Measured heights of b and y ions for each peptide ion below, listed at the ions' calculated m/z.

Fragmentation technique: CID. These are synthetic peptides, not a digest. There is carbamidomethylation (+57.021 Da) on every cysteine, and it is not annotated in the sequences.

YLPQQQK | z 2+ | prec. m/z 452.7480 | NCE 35
- 147.113 1 "y1+"
- 275.171 1 "y2+"
- 277.155 36 "b2+"
- 314.674 69 "y5++"
- 371.216 1 "y6++"
- 374.207 27 "b3+"
- 403.230 1 "y3+"
- 502.266 1 "b4+"
- 531.289 3 "y4+"
- 628.341 100 "y5+"
- 630.325 2 "b5+"
- 741.425 1 "y6+"
- 758.383 1 "b6+"

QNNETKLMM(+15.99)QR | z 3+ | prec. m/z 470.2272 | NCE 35
- 152.092 1 "y2++"
- 175.119 3 "y1+"
- 243.109 4 "b2+"
- 291.130 6 "y4++"
- 303.178 4 "y2+"
- 347.672 9 "y5++"
- 357.152 5 "b3+"
- 358.172 7 "b6++"
- 411.720 19 "y6++"
- 414.714 1 "b7++"
- 450.213 6 "y3+"
- 462.244 100 "y7++"
- 480.234 2 "b8++"
- 486.194 1 "b4+"
- 526.765 17 "y8++"
- 581.253 8 "y4+"
- 583.786 16 "y9++"
- 587.242 1 "b5+"
- 640.808 31 "y10++"
- 694.337 3 "y5+"
- 715.337 1 "b6+"
- 828.421 2 "b7+"
- 959.461 1 "b8+"

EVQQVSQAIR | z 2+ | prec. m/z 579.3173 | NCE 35
- 175.119 25 "y1+"
- 229.118 3 "b2+"
- 288.203 23 "y2+"
- 357.177 7 "b3+"
- 359.240 29 "y3+"
- 401.233 2 "y7++"
- 465.262 44 "y8++"
- 485.235 8 "b4+"
- 487.299 24 "y4+"
- 514.796 2 "y9++"
- 574.331 100 "y5+"
- 584.304 3 "b5+"
- 671.336 5 "b6+"
- 673.399 35 "y6+"
- 799.394 5 "b7+"
- 801.458 30 "y7+"
- 870.432 9 "b8+"
- 929.516 7 "y8+"
- 983.516 29 "b9+"

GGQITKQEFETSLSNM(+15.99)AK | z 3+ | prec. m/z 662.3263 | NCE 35
- 218.150 2 "y2+"
- 240.118 1 "y4++"
- 243.109 2 "b3+"
- 293.171 1 "b6++"
- 340.176 2 "y6++"
- 356.193 4 "b4+"
- 357.201 1 "b7++"
- 365.185 4 "y3+"
- 383.692 1 "y7++"
- 421.722 2 "b8++"
- 434.216 7 "y8++"
- 457.241 3 "b5+"
- 479.228 29 "y4+"
- 495.256 9 "b9++"
- 498.737 3 "y9++"
- 559.777 20 "b10++"
- 566.260 100 "y5+"
- 572.271 5 "y10++"
- 585.336 6 "b6+"
- 610.301 33 "b11++"
- 636.792 6 "y11++"
- 653.817 75 "b12++"
- 679.344 46 "y6+"
- 710.359 33 "b13++"
- 713.394 2 "b7+"
- 753.875 44 "b14++"
- 766.376 26 "y7+"
- 810.897 5 "b15++"
- 815.393 13 "y14++"
- 842.437 8 "b8+"
- 867.424 16 "y8+"
- 871.935 6 "y15++"
- 884.415 18 "b16++"
- 919.933 19 "b17++"
- 964.475 2 "y17++"
- 989.505 7 "b9+"
- 996.467 5 "y9+"
- 1118.548 8 "b10+"
- 1143.535 1 "y10+"
- 1219.595 1 "b11+"
- 1306.627 1 "b12+"

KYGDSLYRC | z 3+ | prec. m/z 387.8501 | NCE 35
- 168.078 1 "y2++"
- 175.097 1 "b3++"
- 179.048 6 "y1+"
- 232.611 1 "b4++"
- 249.610 20 "y3++"
- 276.127 3 "b5++"
- 292.166 1 "b2+"
- 306.152 5 "y4++"
- 332.669 25 "b6++"
- 335.150 11 "y2+"
- 349.668 2 "y5++"
- 407.182 1 "y6++"
- 414.200 4 "b7++"
- 435.692 1 "y7++"
- 464.214 3 "b4+"
- 492.251 5 "b8++"
- 498.213 100 "y3+"
- 517.224 3 "y8++"
- 551.246 28 "b5+"
- 611.297 1 "y4+"
- 664.330 9 "b6+"
- 698.329 1 "y5+"
- 827.393 1 "b7+"
- 870.377 1 "y7+"

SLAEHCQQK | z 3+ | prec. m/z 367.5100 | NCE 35
- 138.089 1 "y2++"
- 147.113 2 "y1+"
- 201.123 100 "b2+"
- 202.119 10 "y3++"
- 269.635 1 "b5++"
- 272.160 5 "b3+"
- 275.171 1 "y2+"
- 282.134 2 "y4++"
- 349.650 2 "b6++"
- 350.663 30 "y5++"
- 401.203 1 "b4+"
- 403.230 1 "y3+"
- 415.185 9 "y6++"
- 477.709 3 "b8++"
- 507.245 29 "y8++"
- 538.262 1 "b5+"
- 563.261 5 "y4+"
- 698.293 1 "b6+"
- 700.320 3 "y5+"
- 826.351 1 "b7+"

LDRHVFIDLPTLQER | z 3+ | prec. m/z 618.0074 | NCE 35
- 175.119 1 "y1+"
- 229.118 1 "b2+"
- 273.156 1 "y4++"
- 304.162 1 "y2+"
- 311.177 1 "b5++"
- 323.680 1 "y5++"
- 372.206 24 "y6++"
- 384.711 10 "b6++"
- 428.748 5 "y7++"
- 432.220 3 "y3+"
- 441.253 14 "b7++"
- 486.261 1 "y8++"
- 498.767 36 "b8++"
- 522.278 2 "b4+"
- 542.803 2 "y9++"
- 545.304 4 "y4+"
- 555.309 100 "b9++"
- 603.835 6 "b10++"
- 621.347 1 "b5+"
- 646.352 6 "y5+"
- 654.359 1 "b11++"
- 665.872 1 "y11++"
- 710.901 3 "b12++"
- 734.401 1 "y12++"
- 743.405 68 "y6+"
- 768.415 4 "b6+"
- 774.930 1 "b13++"
- 812.452 1 "y13++"
- 839.452 2 "b14++"
- 856.489 6 "y7+"
- 869.965 1 "y14++"
- 881.499 2 "b7+"
- 971.516 10 "y8+"
- 996.526 4 "b8+"
- 1084.600 2 "y9+"
- 1109.610 11 "b9+"
- 1231.668 1 "y10+"
- 1330.737 1 "y11+"

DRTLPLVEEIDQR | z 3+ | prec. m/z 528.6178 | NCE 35
- 175.119 8 "y1+"
- 187.095 1 "b3++"
- 243.637 1 "b4++"
- 266.148 3 "y4++"
- 272.135 2 "b2+"
- 292.164 6 "b5++"
- 303.178 54 "y2+"
- 330.669 5 "y5++"
- 348.706 6 "b6++"
- 373.183 1 "b3+"
- 395.190 33 "y6++"
- 398.240 70 "b7++"
- 418.204 94 "y3+"
- 444.725 24 "y7++"
- 462.761 99 "b8++"
- 486.267 19 "b4+"
- 501.267 6 "y8++"
- 527.282 1 "b9++"
- 549.793 7 "y9++"
- 583.824 100 "b10++"
- 641.338 26 "b11++"
- 656.859 1 "y11++"
- 660.331 48 "y5+"
- 696.404 50 "b6+"
- 705.367 20 "b12++"
- 734.910 4 "y12++"
- 789.374 54 "y6+"
- 795.472 54 "b7+"
- 888.442 4 "y7+"
- 924.515 13 "b8+"
- 1053.557 16 "b9+"

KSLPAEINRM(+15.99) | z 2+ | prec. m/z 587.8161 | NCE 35
- 166.053 2 "y1+"
- 216.134 2 "b2+"
- 249.158 1 "b5++"
- 322.154 1 "y2+"
- 329.218 17 "b3+"
- 370.221 1 "b7++"
- 375.184 1 "y6++"
- 423.711 23 "y7++"
- 426.271 4 "b4+"
- 427.243 3 "b8++"
- 436.197 6 "y3+"
- 480.253 15 "y8++"
- 497.308 4 "b5+"
- 549.281 12 "y4+"
- 626.351 6 "b6+"
- 678.324 8 "y5+"
- 739.435 3 "b7+"
- 749.361 8 "y6+"
- 846.414 100 "y7+"
- 853.478 1 "b8+"
- 959.498 9 "y8+"
- 1009.579 16 "b9+"
- 1046.530 27 "y9+"

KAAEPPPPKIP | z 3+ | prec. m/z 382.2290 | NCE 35
- 116.071 5 "y1+"
- 136.092 1 "b3++"
- 179.128 1 "y3++"
- 200.139 1 "b2+"
- 229.155 1 "y2+"
- 249.140 9 "b5++"
- 271.176 1 "b3+"
- 276.181 11 "y5++"
- 297.666 100 "b6++"
- 324.708 18 "y6++"
- 346.192 46 "b7++"
- 357.250 4 "y3+"
- 373.234 49 "y7++"
- 394.719 1 "b8++"
- 400.219 21 "b4+"
- 437.755 1 "y8++"
- 454.302 91 "y4+"
- 458.766 3 "b9++"
- 473.274 1 "y9++"
- 497.272 81 "b5+"
- 508.792 3 "y10++"
- 515.308 45 "b10++"
- 551.355 86 "y5+"
- 594.325 9 "b6+"
- 648.408 8 "y6+"
- 691.377 1 "b7+"
- 745.461 1 "y7+"
- 788.430 1 "b8+"
- 916.525 1 "b9+"

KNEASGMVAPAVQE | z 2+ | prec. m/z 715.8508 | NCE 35
- 243.145 1 "b2+"
- 276.119 11 "y2+"
- 372.188 1 "b3+"
- 375.187 8 "y3+"
- 409.197 1 "b8++"
- 443.225 3 "b4+"
- 446.225 2 "y4+"
- 493.242 1 "b10++"
- 528.761 3 "b11++"
- 530.257 4 "b5+"
- 543.277 81 "y5+"
- 578.295 8 "b12++"
- 587.278 4 "b6+"
- 614.314 56 "y6+"
- 642.324 35 "b13++"
- 718.319 1 "b7+"
- 817.387 65 "b8+"
- 844.423 1 "y8+"
- 888.424 100 "b9+"
- 901.445 3 "y9+"
- 985.477 2 "b10+"
- 988.477 4 "y10+"
- 1056.514 10 "b11+"
- 1059.514 1 "y11+"
- 1155.583 43 "b12+"
- 1188.557 1 "y12+"
- 1283.641 1 "b13+"
- 1302.599 1 "y13+"

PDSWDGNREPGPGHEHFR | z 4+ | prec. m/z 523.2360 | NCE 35
- 175.119 2 "y1+"
- 213.087 9 "b2+"
- 230.127 1 "y3++"
- 242.454 2 "y5+++"
- 261.461 1 "y6+++"
- 294.648 1 "y4++"
- 300.119 4 "b3+"
- 322.187 2 "y2+"
- 345.170 2 "y9+++"
- 363.178 8 "y5++"
- 388.184 1 "y10+++"
- 391.688 1 "y6++"
- 440.215 9 "y7++"
- 440.218 9 "y11+++"
- 459.246 12 "y3+"
- 464.699 3 "b8++"
- 478.232 4 "y12+++"
- 486.198 4 "b4+"
- 497.240 100 "y13+++"
- 501.552 7 "b14+++"
- 517.252 25 "y9++"
- 535.582 16 "y14+++"
- 544.566 5 "b15+++"
- 577.747 1 "b10++"
- 588.289 10 "y4+"
- 590.252 3 "b16+++"
- 597.608 21 "y15+++"
- 601.225 15 "b5+"
- 606.257 2 "b11++"
- 626.619 31 "y16+++"
- 654.784 2 "b12++"
- 658.247 1 "b6+"
- 659.824 7 "y11++"
- 664.961 85 "y17+++"
- 683.295 6 "b13++"
- 725.348 3 "y5+"
- 745.356 7 "y13++"
- 751.824 2 "b14++"
- 772.290 1 "b7+"
- 782.369 2 "y6+"
- 802.869 12 "y14++"
- 816.345 1 "b15++"
- 879.422 1 "y7+"
- 884.875 1 "b16++"
- 895.909 2 "y15++"
- 928.391 1 "b8+"
- 936.443 1 "y8+"
- 939.425 1 "y16++"
- 958.409 1 "b17++"
- 1033.496 1 "y9+"
- 1057.433 1 "b9+"
- 1154.486 1 "b10+"
- 1162.539 1 "y10+"
- 1365.582 1 "b13+"